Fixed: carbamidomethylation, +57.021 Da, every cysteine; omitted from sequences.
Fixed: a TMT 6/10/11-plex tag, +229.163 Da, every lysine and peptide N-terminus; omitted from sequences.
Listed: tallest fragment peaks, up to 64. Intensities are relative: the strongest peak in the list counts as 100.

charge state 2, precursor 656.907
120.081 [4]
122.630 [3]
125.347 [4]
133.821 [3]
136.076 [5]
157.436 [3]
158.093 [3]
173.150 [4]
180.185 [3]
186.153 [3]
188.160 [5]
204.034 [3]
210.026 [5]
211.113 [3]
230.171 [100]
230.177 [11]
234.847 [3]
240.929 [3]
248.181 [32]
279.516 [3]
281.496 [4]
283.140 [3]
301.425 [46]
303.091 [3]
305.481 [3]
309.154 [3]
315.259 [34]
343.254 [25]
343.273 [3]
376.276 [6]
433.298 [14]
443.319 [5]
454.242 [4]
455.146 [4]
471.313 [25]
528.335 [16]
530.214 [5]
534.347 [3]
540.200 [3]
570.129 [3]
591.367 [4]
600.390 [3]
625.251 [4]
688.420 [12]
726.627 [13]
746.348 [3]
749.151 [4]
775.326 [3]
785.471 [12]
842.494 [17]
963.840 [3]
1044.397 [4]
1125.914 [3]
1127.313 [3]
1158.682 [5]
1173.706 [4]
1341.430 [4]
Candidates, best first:
#1 IQGPPGTGK	almost certain, 99%
Mods: only the fixed ones; Share of listed intensity explained: 54%; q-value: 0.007; Precursor neutral mass: 1311.799 Da
Peak labels:
* 230.171 = cleaved tag
* 315.259 = a1
* 471.313 = b2
* 343.254 = b1
* 842.494 = y7
* 528.335 = b3
* 433.298 = y2
* 785.471 = y6
* 688.420 = y5
* 376.276 = y1
* 443.319 = a2
* 591.367 = y4
* 283.140 = int(QGP)
* 534.347 = y3
* 309.154 = int(GPPG)

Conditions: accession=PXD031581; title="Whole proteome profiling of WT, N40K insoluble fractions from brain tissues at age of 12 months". Sample origin: Mus musculus. Sample conditions: run type: fraction series; material: hippocampus; time: 12 months of age; extract: RIPA-insoluble fraction (8 M urea, 2% SDS); tmt mix: wild type and N40K transgenic; fraction: 15. Proteins were cut into peptides with trypsin. MS instrument: Q Exactive HF | fragmentation: HCD.